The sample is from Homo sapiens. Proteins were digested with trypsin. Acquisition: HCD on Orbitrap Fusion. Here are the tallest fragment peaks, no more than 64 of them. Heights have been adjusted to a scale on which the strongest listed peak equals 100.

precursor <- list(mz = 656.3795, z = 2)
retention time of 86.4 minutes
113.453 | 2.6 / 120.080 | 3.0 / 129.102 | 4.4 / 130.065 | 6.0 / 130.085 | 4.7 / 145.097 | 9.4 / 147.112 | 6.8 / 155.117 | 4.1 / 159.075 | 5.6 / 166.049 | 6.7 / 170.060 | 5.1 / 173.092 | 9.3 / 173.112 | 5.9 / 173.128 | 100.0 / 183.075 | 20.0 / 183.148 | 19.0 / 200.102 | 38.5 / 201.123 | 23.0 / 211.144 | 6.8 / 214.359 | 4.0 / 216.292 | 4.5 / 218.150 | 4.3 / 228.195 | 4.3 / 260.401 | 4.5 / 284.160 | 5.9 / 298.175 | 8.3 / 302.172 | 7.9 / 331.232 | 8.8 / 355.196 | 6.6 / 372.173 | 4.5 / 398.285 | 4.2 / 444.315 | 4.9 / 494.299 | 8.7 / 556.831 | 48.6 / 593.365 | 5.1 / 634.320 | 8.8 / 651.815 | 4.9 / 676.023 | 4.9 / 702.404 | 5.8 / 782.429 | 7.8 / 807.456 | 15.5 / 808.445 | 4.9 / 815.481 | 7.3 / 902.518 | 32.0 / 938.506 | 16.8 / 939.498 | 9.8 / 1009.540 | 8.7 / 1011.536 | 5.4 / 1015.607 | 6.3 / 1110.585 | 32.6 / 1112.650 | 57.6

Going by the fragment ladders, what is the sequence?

The 2+ precursor ion, m/z 656.3795, has neutral mass 1310.744 Da.

The y series is read from the C-terminus and starts from water plus a proton (19.018):
y1 147.112: +128.094 = K
y2 218.150: +71.038 = A
y3 331.232: +113.082 = L/I
y4 444.315: +113.083 = L/I
y6 702.404: +258.089 = tentatively E + E
y7 815.481: +113.077 = L/I
y8 902.518: +87.037 = S
y9 1015.607: +113.089 = L/I
y10 1112.650: +97.043 = P
Last y ion to whole peptide (MH+): 199.10 = a gap consistent with A + Q

Putting the steps together: {199.10}PLSL{258.089}LLAK. This is not a full sequence. I and L are not distinguished.

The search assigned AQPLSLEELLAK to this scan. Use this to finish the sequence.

199.10: AQ, 199.096 by calculation
258.089: EE, 258.085 by calculation
Calculated mass 1310.745 Da; observed 1310.744 Da.

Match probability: 99%
Ion assignments: y10 1112.650 | y10++ 556.831 | b2 200.102 | y8 902.518 | y2-NH3 201.123 | b2-NH3 183.075 | internal-PL-CO 183.148 | y3 331.232 | internal-PLS 298.175 | y7 815.481 | y1 147.112 | internal-PL 211.144 | y9 1015.607 | y6 702.404 | y4 444.315 | y1-NH3 130.085 | internal-LEE 372.173 | y1-H2O 129.102 | y2 218.150
Probably mixed in: TVTAMDVVYALK/2 at m/z 655.85, with b3 302.172 | y4 494.299 | y5 593.365 | y7 807.456 | y9 1009.540 | y10 1110.585